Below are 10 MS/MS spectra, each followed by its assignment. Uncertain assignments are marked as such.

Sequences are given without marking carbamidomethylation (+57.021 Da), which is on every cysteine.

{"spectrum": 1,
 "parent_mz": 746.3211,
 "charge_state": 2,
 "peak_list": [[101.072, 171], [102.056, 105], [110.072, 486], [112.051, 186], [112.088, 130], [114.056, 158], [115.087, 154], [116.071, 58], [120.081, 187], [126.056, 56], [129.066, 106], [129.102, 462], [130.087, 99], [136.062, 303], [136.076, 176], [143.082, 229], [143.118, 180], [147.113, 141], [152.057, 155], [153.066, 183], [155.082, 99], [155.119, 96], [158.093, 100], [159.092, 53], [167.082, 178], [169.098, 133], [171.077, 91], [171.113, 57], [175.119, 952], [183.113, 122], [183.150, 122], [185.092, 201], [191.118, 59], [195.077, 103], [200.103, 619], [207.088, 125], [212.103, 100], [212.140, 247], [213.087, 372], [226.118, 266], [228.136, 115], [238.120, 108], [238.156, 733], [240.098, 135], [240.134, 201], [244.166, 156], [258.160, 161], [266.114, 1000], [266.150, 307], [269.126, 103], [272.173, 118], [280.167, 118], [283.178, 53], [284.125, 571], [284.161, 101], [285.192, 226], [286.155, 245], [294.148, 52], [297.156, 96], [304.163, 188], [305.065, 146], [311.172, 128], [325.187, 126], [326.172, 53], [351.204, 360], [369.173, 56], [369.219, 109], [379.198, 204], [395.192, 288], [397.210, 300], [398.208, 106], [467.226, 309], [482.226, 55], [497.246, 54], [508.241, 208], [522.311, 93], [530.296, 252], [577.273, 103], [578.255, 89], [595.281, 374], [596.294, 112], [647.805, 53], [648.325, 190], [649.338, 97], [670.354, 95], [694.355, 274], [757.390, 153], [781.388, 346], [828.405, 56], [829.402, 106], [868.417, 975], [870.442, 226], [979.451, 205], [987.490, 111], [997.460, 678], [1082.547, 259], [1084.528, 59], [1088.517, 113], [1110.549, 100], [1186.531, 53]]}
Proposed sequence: [+42.0106]-ATS[+79.9663]LESSVQYER (uncertain, 60%); [+42.0106]-AT[+79.9663]SLESSVQYER (outside chance, 35%)
Too few site-determining ions to place the modification firmly.
Annotated peaks, assuming the first:
175.12  y1+
304.16  y2+
467.23  y3+
595.28  y4+
694.36  y5+
781.39  y6+
868.42  y7+
997.46  y8+
1110.55  y9+
114.06  b1+
158.09  y1-NH3+
286.16  y2-H2O+
577.27  y4-H2O+
578.26  y4-NH3+
979.45  y8-H2O+
284.13  b3-H3PO4+
397.21  b4-H3PO4+
101.07  imm. Q
102.06  imm. E
112.09  imm. R-NH3
136.08  imm. Y

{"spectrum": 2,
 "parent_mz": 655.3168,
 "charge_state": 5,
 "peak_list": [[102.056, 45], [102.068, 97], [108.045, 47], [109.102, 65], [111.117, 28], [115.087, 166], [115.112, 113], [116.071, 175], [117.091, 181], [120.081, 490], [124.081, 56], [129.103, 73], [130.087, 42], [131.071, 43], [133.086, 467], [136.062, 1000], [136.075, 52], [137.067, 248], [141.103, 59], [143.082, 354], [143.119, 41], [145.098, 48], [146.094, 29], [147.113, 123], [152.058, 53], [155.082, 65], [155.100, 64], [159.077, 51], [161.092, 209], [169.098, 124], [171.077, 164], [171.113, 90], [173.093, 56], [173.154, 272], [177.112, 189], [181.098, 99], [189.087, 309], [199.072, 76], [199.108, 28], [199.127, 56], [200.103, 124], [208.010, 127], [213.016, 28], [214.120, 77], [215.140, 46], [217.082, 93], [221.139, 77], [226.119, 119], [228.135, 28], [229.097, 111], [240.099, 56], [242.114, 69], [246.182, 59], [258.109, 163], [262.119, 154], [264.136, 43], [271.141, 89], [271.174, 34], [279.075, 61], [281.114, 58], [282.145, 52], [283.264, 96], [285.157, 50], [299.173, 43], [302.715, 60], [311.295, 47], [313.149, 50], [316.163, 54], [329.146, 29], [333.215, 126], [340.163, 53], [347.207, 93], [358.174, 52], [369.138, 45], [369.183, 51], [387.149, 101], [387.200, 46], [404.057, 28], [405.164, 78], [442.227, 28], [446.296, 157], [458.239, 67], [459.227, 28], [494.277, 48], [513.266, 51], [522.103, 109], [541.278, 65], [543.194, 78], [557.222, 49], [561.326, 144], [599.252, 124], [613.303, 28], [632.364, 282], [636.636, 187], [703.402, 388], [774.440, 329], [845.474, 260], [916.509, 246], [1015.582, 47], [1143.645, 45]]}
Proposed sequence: STSEST[+79.9663]PTPTTPAFAATATSAAGAVAAAAADLSVK (outside chance, 35%); STSESTPT[+79.9663]PTTPAFAATATSAAGAVAAAAADLSVK (outside chance, 20%); STSESTPTPTT[+79.9663]PAFAATATSAAGAVAAAAADLSVK (outside chance, 15%); STSES[+79.9663]TPTPTTPAFAATATSAAGAVAAAAADLSVK (outside chance, 5%); other (outside chance, 25%)
Too few site-determining ions to place the modification firmly.
Annotated peaks, assuming the first:
147.11  y1+
246.18  y2+
333.22  y3+
446.30  y4+
561.33  y5+
632.36  y6+
703.40  y7+
774.44  y8+
845.47  y9+
916.51  y10+
1015.58  y11+
1143.65  y13+
189.09  b2+
405.16  b4+
129.10  y1-H2O+
130.09  y1-NH3+
215.14  y4-NH3++
171.08  b2-H2O+
258.11  b3-H2O+
387.15  b4-H2O+
161.09  a2+
200.10  AAG internal
214.12  AAA internal
228.14  GAV internal
271.14  AAGA internal
285.16  AAAA internal
299.17  AGAV internal
329.15  AAAD internal
458.24  PAFAA internal
102.06  imm. E
120.08  imm. F

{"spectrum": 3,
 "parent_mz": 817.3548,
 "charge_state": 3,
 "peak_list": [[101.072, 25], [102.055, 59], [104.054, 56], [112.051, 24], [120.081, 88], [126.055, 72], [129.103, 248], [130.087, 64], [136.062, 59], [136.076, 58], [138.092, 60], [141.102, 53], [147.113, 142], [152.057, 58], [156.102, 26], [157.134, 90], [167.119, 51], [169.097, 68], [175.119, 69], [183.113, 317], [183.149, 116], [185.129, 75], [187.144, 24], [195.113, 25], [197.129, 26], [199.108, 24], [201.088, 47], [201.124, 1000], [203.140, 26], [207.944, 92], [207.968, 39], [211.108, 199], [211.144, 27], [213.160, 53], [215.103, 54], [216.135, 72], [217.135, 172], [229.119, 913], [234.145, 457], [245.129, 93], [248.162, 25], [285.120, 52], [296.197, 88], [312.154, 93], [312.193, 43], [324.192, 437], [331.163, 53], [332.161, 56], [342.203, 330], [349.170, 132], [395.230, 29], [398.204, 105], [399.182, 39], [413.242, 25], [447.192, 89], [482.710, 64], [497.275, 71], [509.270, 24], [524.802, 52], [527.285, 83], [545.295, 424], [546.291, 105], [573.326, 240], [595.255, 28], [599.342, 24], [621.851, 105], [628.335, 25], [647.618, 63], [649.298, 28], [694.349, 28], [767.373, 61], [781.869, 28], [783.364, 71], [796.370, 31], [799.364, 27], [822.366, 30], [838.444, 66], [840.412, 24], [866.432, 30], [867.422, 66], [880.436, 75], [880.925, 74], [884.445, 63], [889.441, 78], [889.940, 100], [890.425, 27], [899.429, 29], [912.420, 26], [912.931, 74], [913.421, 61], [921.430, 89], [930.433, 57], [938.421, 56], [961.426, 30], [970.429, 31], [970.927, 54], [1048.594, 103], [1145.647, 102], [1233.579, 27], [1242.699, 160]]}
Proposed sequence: EVLAPFSM[+15.9949]SHT[+79.9663]NGRTT[+79.9663]PVDSK (outside chance, 20%); EVLAPFS[+79.9663]M[+15.9949]SHTNGRTT[+79.9663]PVDSK (outside chance, 20%); EVLAPFSM[+15.9949]S[+79.9663]HTNGRTT[+79.9663]PVDSK (outside chance, 15%); EVLAPFSM[+15.9949]SHTNGRT[+79.9663]T[+79.9663]PVDSK (outside chance, 15%); other (outside chance, 30%)
Too few site-determining ions to place the modification firmly.
Annotated peaks, assuming the first:
147.11  y1+
234.15  y2+
349.17  y3+
545.30  y5+
229.12  b2+
342.20  b3+
413.24  b4+
129.10  y1-H2O+
130.09  y1-NH3+
216.14  y2-H2O+
331.16  y3-H2O+
527.29  y5-H2O+
628.34  y6-H3PO4+
970.43  y17-H3PO4++
211.11  b2-H2O+
324.19  b3-H2O+
395.23  b4-H2O+
102.06  a1+
201.12  a2+
141.10  AP-CO internal
157.13  LA-CO internal
169.10  AP internal
185.13  LA internal
197.13  PV internal
213.16  VL internal
215.10  VD internal
217.14  PF-CO internal
245.13  PF internal
312.15  PVD internal
332.16  PFS internal
104.05  imm. M
120.08  imm. F
970.93  y17-H3PO4++ isotope

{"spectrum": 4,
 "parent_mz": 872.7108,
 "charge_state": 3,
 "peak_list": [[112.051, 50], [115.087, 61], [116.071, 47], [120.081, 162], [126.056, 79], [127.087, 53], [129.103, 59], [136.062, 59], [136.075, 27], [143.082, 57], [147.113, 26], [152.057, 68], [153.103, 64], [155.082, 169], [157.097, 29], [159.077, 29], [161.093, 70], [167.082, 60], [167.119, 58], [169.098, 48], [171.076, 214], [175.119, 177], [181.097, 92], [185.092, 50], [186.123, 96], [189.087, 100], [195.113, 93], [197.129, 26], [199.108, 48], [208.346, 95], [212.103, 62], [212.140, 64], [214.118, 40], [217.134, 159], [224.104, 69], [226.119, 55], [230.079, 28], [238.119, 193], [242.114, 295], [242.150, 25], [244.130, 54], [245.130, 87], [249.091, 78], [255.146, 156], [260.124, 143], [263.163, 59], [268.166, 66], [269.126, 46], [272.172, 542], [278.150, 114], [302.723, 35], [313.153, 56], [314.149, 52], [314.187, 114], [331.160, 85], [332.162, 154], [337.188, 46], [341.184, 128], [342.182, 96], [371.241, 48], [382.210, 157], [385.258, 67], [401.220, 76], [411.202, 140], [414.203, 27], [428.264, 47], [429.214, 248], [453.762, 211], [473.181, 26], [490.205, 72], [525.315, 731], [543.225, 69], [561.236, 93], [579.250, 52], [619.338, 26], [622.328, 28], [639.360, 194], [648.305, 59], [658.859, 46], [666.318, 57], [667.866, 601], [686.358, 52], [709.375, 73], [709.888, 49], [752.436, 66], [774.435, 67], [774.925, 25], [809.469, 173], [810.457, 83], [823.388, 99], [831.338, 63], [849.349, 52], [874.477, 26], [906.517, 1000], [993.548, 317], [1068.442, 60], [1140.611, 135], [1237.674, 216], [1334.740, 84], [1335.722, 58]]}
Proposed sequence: TSAATM[+15.9949]SS[+79.9663]NPGT[+79.9663]PPFSPGLNPGVPR (uncertain, 60%); TSAATM[+15.9949]S[+79.9663]SNPGT[+79.9663]PPFSPGLNPGVPR (outside chance, 30%)
Too few site-determining ions to place the modification firmly.
Annotated peaks, assuming the first:
175.12  y1+
272.17  y2+
371.24  y3+
186.12  y3++
428.26  y4+
525.32  y5+
263.16  y5++
639.36  y6+
752.44  y7+
809.47  y8+
906.52  y9+
453.76  y9++
993.55  y10+
1140.61  y11+
1237.67  y12+
619.34  y12++
1334.74  y13+
667.87  y13++
189.09  b2+
260.12  b3+
331.16  b4+
579.25  b6+
255.15  y2-NH3+
622.33  y6-NH3+
658.86  y13-H2O++
709.38  y14-H3PO4++
171.08  b2-H2O+
242.11  b3-H2O+
313.15  b4-H2O+
414.20  b5-H2O+
561.24  b6-H2O+
849.35  b9-H3PO4+
161.09  a2+
115.09  AA-CO internal
127.09  PG-CO internal
129.10  GV-CO internal
143.08  AA internal
155.08  PG internal
157.10  GV internal
159.08  SA internal
167.08  SP-H2O internal
167.12  PP-CO internal
185.09  SP internal
195.11  PP internal
197.13  VP internal
212.10  NP internal
217.13  PF-CO internal
226.12  AAT-H2O internal
244.13  AAT internal
245.13  PF internal
249.09  TM[+15.9949] internal
268.17  PGL internal
269.13  NPG internal
314.15  PFS-H2O internal
332.16  PFS internal
342.18  PPF internal
382.21  PGLN internal
429.21  PPFS internal
120.08  imm. F

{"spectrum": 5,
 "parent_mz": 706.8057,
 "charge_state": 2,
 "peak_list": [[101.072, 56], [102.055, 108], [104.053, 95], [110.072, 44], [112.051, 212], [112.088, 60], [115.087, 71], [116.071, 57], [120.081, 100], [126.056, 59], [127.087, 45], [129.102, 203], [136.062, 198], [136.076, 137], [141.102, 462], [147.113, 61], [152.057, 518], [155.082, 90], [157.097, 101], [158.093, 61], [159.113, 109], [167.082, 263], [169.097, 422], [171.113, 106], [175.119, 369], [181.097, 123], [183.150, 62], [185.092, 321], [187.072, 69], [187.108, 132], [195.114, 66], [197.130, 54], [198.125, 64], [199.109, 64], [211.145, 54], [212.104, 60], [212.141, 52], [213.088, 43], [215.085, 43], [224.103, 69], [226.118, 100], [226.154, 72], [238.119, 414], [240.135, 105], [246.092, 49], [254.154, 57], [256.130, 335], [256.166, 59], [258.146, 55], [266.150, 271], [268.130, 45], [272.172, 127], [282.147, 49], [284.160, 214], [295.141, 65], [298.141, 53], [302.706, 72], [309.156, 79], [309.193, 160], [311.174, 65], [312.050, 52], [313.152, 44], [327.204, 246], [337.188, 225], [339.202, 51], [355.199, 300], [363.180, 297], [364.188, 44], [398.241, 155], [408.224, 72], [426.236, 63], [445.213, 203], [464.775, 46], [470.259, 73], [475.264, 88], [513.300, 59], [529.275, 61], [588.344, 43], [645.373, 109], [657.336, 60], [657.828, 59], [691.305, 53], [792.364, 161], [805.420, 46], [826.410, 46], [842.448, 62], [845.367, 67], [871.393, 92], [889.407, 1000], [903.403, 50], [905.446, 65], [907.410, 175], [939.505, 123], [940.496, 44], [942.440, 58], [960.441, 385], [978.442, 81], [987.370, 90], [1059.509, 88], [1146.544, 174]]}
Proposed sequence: APSVAPTNMT[+79.9663]GMR (favoured, 75%); APSVAPT[+79.9663]NMTGMR (outside chance, 25%)
Too few site-determining ions to place the modification firmly.
Annotated peaks, assuming the first:
175.12  y1+
363.18  y3+
987.37  y8+
169.10  b2+
256.13  b3+
355.20  b4+
426.24  b5+
158.09  y1-NH3+
691.31  y6-H3PO4+
792.36  y7-H3PO4+
889.41  y8-H3PO4+
445.21  y8-H3PO4++
960.44  y9-H3PO4+
1059.51  y10-H3PO4+
1146.54  y11-H3PO4+
238.12  b3-H2O+
337.19  b4-H2O+
408.22  b5-H2O+
141.10  a2+
327.20  a4+
398.24  a5+
657.83  precursor-H3PO4++
157.10  PS-CO internal
159.11  SV-CO internal
167.08  PS-H2O internal
171.11  VA internal
181.10  PT-H2O internal
185.09  PS internal
187.11  SV internal
199.11  PT internal
240.14  SVA-H2O internal
246.09  NM internal
258.15  SVA internal
266.15  PSV-H2O internal
284.16  PSV internal
295.14  PTN-H2O internal
313.15  PTN internal
104.05  imm. M
112.09  imm. R-NH3

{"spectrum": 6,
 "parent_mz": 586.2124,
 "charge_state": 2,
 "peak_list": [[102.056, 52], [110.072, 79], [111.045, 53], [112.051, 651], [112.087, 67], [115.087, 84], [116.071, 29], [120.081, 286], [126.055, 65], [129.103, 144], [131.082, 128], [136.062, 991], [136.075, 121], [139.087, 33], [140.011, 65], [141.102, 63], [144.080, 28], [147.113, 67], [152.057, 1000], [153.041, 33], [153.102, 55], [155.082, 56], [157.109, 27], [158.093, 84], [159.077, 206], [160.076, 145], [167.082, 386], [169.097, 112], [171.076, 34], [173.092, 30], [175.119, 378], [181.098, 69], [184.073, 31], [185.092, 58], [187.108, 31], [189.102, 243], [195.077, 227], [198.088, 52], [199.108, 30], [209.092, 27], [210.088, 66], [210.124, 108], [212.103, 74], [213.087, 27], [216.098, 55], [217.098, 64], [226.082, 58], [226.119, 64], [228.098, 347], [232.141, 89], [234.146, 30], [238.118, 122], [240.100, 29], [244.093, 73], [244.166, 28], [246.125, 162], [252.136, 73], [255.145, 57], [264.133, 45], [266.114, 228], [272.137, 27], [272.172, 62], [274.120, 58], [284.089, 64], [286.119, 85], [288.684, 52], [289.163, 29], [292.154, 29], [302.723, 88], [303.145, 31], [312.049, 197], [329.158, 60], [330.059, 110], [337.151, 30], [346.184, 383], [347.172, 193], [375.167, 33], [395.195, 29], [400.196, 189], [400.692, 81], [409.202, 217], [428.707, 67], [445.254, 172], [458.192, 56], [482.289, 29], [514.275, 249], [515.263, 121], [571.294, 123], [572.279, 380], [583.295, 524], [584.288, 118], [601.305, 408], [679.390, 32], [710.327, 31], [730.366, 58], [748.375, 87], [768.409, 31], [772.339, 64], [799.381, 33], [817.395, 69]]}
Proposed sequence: TGS[+79.9663]FSS[+79.9663]VGNR (probable, 90%); TGS[+79.9663]FS[+79.9663]SVGNR (outside chance, 5%)
Too few site-determining ions to place the modification firmly.
Annotated peaks, assuming the first:
175.12  y1+
289.16  y2+
346.18  y3+
445.25  y4+
159.08  b2+
157.11  y1-H2O+
158.09  y1-NH3+
272.14  y2-NH3+
329.16  y3-NH3+
514.28  y5-H3PO4+
601.31  y6-H3PO4+
748.38  y7-H3PO4+
458.19  y8-H3PO4++
228.10  b3-H3PO4+
375.17  b4-H3PO4+
131.08  a2+
112.09  imm. R-NH3
120.08  imm. F

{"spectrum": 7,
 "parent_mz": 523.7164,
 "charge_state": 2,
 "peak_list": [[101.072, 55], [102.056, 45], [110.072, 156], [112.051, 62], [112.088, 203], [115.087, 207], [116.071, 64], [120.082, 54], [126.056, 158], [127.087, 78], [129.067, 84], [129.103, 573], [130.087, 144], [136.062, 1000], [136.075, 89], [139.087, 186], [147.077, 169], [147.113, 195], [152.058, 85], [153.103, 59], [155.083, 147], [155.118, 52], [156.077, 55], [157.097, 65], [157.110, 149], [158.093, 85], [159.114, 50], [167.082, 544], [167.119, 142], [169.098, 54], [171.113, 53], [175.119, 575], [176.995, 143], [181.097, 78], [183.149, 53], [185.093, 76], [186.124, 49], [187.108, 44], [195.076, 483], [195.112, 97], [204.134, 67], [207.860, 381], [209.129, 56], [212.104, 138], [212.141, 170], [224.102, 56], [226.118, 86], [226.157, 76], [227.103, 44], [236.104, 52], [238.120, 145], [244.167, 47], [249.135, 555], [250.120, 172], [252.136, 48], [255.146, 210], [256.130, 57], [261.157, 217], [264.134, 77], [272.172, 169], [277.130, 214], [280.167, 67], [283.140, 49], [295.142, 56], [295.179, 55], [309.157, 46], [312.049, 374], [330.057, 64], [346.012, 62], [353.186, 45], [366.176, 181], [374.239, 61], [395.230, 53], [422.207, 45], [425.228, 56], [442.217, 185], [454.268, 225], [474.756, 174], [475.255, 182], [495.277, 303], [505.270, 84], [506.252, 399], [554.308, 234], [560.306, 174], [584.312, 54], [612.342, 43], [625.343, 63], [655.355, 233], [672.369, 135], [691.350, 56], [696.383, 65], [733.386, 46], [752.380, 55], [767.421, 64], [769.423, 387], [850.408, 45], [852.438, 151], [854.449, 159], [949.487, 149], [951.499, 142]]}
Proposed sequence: SS[+79.9663]TMGEIGGK (outside chance, 35%); S[+79.9663]STMGEIGGK (outside chance, 35%); SST[+79.9663]MGEIGGK (outside chance, 20%)
Too few site-determining ions to place the modification firmly.
Annotated peaks, assuming the first:
147.11  y1+
204.13  y2+
261.16  y3+
374.24  y4+
560.31  y6+
691.35  y7+
129.10  y1-H2O+
130.09  y1-NH3+
186.12  y2-H2O+
187.11  y2-NH3+
102.06  imm. E

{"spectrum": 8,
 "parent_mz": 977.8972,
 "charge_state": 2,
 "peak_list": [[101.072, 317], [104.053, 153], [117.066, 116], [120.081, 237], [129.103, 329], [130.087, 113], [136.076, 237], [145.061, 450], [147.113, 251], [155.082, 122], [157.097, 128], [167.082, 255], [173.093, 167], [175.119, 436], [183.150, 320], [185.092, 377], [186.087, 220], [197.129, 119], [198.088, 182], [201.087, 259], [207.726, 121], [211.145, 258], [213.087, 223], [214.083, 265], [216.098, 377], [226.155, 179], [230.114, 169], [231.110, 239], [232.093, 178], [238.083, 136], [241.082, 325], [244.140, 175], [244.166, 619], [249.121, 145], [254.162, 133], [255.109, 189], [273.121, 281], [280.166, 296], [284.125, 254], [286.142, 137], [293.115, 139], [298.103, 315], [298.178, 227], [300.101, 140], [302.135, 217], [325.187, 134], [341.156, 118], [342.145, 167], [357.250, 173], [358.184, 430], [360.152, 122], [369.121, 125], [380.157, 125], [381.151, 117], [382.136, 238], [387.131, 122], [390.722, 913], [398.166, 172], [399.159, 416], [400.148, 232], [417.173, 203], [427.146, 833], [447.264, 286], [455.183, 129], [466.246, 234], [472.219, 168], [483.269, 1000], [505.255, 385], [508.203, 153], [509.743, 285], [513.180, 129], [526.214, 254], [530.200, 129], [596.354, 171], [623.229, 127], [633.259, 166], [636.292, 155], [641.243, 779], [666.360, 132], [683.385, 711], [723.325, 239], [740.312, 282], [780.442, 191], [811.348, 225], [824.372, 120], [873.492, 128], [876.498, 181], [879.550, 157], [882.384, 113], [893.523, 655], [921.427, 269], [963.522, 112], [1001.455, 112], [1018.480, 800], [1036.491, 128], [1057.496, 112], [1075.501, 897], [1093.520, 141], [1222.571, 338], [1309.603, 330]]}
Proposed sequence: SGSQGMSFGPPTSMFNS[+79.9663]R (secure, 99%)
Annotated peaks:
175.12  y1+
145.06  b2+
232.09  b3+
360.15  b4+
417.17  b5+
244.14  y2-H3PO4+
358.18  y3-H3PO4+
505.26  y4-H3PO4+
636.29  y5-H3PO4+
723.33  y6-H3PO4+
824.37  y7-H3PO4+
921.43  y8-H3PO4+
1018.48  y9-H3PO4+
509.74  y9-H3PO4++
1075.50  y10-H3PO4+
1222.57  y11-H3PO4+
1309.60  y12-H3PO4+
214.08  b3-H2O+
342.15  b4-H2O+
399.16  b5-H2O+
400.15  b5-NH3+
530.20  b6-H2O+
117.07  a2+
255.11  GSQ-H2O internal
273.12  GSQ internal
286.14  PTS internal
101.07  imm. Q
104.05  imm. M
120.08  imm. F

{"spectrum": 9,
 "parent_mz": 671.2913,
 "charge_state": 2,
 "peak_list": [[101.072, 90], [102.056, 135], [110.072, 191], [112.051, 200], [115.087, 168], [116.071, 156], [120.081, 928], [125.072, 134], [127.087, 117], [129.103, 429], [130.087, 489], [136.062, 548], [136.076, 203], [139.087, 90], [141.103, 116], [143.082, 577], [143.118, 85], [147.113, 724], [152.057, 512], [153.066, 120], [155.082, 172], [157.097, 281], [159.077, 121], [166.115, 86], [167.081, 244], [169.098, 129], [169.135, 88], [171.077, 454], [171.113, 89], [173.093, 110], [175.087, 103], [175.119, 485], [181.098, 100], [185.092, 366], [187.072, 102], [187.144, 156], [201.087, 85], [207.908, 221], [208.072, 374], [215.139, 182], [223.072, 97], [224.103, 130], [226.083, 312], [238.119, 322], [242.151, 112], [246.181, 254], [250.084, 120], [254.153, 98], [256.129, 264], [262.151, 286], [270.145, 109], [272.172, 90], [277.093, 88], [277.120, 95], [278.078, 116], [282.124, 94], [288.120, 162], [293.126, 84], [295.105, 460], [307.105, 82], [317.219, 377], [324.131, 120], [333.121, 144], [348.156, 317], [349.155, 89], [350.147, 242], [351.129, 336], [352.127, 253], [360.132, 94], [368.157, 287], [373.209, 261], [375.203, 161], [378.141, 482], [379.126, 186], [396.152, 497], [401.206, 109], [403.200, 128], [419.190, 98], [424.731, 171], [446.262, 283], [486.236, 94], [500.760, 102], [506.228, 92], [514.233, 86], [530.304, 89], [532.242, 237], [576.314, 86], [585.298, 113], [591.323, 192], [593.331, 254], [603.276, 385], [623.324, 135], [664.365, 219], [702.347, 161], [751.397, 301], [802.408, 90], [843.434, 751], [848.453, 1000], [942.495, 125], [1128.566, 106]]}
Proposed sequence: [-17.0265]-QNS[+79.9663]TPSAFEAVK (favoured, 75%); [-17.0265]-QNST[+79.9663]PSAFEAVK (outside chance, 25%)
Too few site-determining ions to place the modification firmly.
Annotated peaks, assuming the first:
147.11  y1+
246.18  y2+
317.22  y3+
446.26  y4+
593.33  y5+
664.37  y6+
751.40  y7+
848.45  y8+
424.73  y8++
226.08  b2+
129.10  y1-H2O+
130.09  y1-NH3+
208.07  b2-H2O+
295.11  b3-H3PO4+
396.15  b4-H3PO4+
238.12  PSA-H2O internal
256.13  PSA internal
348.16  AFE internal
403.20  PSAF internal
419.19  AFEA internal
532.24  PSAFE internal
603.28  PSAFEA internal
101.07  imm. Q
102.06  imm. E
120.08  imm. F

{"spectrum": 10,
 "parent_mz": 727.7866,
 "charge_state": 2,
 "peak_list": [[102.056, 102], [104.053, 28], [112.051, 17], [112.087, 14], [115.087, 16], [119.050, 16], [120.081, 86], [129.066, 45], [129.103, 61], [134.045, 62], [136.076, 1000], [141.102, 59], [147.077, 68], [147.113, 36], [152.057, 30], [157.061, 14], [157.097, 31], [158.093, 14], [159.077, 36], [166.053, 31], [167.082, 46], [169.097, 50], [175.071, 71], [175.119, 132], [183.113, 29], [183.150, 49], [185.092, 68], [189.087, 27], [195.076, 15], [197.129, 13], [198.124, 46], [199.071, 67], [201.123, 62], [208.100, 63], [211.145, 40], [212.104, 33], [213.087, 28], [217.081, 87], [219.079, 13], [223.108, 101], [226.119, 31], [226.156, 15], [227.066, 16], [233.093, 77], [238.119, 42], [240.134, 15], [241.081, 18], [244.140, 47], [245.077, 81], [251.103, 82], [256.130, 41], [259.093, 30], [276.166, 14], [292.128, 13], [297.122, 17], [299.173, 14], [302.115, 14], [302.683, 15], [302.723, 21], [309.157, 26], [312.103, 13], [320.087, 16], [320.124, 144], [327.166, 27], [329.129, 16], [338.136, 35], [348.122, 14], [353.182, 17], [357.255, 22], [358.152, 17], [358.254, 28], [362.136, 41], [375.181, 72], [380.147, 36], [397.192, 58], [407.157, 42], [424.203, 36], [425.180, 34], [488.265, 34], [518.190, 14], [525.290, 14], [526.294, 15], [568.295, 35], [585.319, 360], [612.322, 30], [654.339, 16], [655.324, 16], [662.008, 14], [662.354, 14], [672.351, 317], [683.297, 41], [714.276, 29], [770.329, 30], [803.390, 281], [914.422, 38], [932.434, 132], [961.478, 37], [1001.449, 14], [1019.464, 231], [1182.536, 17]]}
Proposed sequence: SSYSEMSPLMS[+79.9663]R (secure, 99%)
Annotated peaks:
175.12  y1+
683.30  y5+
770.33  y6+
175.07  b2+
338.14  b3+
158.09  y1-NH3+
244.14  y2-H3PO4+
375.18  y3-H3PO4+
488.27  y4-H3PO4+
585.32  y5-H3PO4+
672.35  y6-H3PO4+
803.39  y7-H3PO4+
932.43  y8-H3PO4+
1019.46  y9-H3PO4+
1182.54  y10-H3PO4+
157.06  b2-H2O+
320.12  b3-H2O+
407.16  b4-H2O+
147.08  a2+
157.10  SP-CO internal
167.08  SP-H2O internal
183.15  PL-CO internal
185.09  SP internal
189.09  SE-CO internal
199.07  SE-H2O internal
211.15  PL internal
217.08  SE internal
219.08  MS internal
223.11  SY-CO internal
233.09  SY-H2O internal
251.10  SY internal
348.12  SEM internal
362.14  YSE-H2O internal
380.15  YSE internal
102.06  imm. E
104.05  imm. M
112.09  imm. R-NH3
136.08  imm. Y

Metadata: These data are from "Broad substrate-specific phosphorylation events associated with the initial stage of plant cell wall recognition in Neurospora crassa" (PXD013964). In terms of species, the sample is from Neurospora crassa. Protease for the digest: trypsin. For these measurements the instrument was Q Exactive.